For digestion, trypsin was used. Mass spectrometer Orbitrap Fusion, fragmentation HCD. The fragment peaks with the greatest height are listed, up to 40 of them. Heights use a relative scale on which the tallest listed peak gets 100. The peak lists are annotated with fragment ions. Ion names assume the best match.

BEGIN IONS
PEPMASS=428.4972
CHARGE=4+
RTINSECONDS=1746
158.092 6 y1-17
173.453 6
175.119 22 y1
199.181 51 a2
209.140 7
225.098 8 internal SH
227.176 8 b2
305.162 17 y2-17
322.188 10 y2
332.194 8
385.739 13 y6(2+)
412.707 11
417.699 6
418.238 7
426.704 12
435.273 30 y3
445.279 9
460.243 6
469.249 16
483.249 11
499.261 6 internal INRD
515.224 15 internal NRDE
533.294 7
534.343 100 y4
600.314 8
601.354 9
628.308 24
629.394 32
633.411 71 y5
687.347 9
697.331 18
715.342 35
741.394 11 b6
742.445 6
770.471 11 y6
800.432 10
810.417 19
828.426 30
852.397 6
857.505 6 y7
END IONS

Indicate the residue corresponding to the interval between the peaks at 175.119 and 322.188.
They sit 147.069 apart, and that matches phenylalanine (F) (residue mass 147.068).

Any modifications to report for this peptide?
The answer is no.

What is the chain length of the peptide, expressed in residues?
14 residues in total.

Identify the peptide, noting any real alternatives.
LINRDELSHVVLFR, secure, 99%

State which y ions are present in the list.
y1, y2, y3, y4, y5, y6 and y7.

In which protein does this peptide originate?
Ribonucleoside-diphosphate reductase subunit beta (nrdB, D5RET1), residues 217 to 230.

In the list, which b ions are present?
b2 and b6.